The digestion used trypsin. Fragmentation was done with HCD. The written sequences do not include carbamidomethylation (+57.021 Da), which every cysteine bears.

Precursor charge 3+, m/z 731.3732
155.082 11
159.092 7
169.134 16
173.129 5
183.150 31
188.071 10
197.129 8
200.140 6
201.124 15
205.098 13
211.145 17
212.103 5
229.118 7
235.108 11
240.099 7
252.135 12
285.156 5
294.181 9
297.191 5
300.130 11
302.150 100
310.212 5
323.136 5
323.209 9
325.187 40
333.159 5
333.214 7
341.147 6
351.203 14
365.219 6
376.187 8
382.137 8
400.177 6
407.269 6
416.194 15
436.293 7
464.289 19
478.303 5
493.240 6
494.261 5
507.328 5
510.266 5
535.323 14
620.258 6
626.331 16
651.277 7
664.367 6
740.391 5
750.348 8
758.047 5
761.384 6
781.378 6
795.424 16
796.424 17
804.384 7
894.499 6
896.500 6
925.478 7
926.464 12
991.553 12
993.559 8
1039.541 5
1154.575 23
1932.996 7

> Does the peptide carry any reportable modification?
No reportable modification.

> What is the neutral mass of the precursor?
In daltons, 2191.098, from (m/z − 1.00728) × 3.

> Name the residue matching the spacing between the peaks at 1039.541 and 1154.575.
The gap is 115.034, which matches aspartate (D), residue mass 115.027.

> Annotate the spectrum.
y1	205.098
y2	302.150
y3	416.194
y5	626.331
b2	155.082
b3	252.135
b4	351.203
b5	464.289
b6	535.323
b7	664.367
b9	926.464
b10	1039.541
b11	1154.575
b8-H2O	761.384
a4	323.209
a5	436.293
a6	507.328
internal-ING	285.156
internal-PPV	294.181
internal-NGQ	300.130
internal-PVL	310.212
internal-PIN	325.187
internal-DFL	376.187
internal-PPVL	407.269
internal-PPVLA	478.303
imm W	159.092

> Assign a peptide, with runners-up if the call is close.
1. GPPVLAEDFLDINGQPINPW, 0.99

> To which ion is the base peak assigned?
The peak at m/z 302.150 is assigned to y2, which represents the last 2 residues (PW), charge 1+.

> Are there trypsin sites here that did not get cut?
It has none.